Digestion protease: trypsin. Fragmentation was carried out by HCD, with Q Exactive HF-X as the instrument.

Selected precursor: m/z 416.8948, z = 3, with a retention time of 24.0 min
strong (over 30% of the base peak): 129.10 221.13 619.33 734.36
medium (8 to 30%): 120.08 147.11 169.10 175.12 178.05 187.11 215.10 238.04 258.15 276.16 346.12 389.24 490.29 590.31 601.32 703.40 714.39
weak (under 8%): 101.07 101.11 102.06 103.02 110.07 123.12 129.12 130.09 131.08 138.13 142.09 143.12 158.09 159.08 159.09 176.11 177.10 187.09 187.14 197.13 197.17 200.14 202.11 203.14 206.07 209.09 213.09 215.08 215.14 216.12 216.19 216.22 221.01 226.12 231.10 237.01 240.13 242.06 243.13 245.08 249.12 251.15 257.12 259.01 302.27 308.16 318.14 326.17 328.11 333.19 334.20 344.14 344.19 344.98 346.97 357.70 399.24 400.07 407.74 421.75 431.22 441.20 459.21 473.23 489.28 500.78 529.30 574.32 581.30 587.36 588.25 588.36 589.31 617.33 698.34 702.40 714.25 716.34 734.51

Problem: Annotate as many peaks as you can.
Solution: y1 +R (175.12), y4 +SVQ (489.28), y5 +Q (617.33), y6 +P (714.39), y6 2+ (357.70), y7 2+ +K (421.75), y9 2+ +SA (500.78), y10 2+ +F (574.32), b2 +TF (249.12), y1-NH3 (158.09), b3-H2O (318.14), a2 (221.13), a3 (308.16), Imm-Q (101.07), Imm-K (101.11), Imm-F (120.08)

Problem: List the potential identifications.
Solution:
* TFSAKPQSVQR: 99%
Apparently also in the isolation window: VDETLEK/2 at m/z 417.22, with y1 (147.11), b2 (215.10), y2 (276.16), y3 (389.24), y4 (490.29), y5 (619.33), y6 (734.36)